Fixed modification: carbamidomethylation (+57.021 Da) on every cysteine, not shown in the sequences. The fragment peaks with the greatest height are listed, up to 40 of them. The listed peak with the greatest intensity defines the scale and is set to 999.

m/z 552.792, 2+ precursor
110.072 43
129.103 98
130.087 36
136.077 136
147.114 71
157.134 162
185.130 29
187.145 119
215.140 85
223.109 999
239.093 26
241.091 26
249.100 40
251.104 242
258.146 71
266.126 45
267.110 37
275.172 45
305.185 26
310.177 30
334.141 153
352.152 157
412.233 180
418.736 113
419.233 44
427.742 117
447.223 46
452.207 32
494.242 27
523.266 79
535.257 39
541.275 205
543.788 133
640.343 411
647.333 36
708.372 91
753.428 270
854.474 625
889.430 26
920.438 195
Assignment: SYTLVEHQK, 0.99
Chemical formula: C49H77N13O16 | Bond coverage: 7 of 8 | Source protein: Zinc finger protein 416 (ZNF416, Q9BWM5) | Taxon: Homo sapiens | Neutral mass: 1103.569 Da | Order not fixed by the main ion series: S1-Y2
Matched peaks: 110.072 imm(H), 129.103 y1-H2O, 130.087 y1-NH3, 136.077 imm(Y), 147.114 y1, 187.145 int. TL-CO, 215.140 int. TL, 223.109 a2, 249.100 int. EH-H2O, 251.104 b2, 258.146 y2-NH3, 266.126 int. HQ, 267.110 int. EH, 275.172 y2, 334.141 b3-H2O, 352.152 b3, 412.233 y3, 418.736 y7-H2O^2+, 419.233 y7-NH3^2+, 427.742 y7^2+, 447.223 b4-H2O, 523.266 y4-H2O, 541.275 y4, 543.788 precursor-H2O^2+, 640.343 y5, 753.428 y6, 854.474 y7

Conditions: Sample organism: Homo sapiens. Acquired with HCD fragmentation.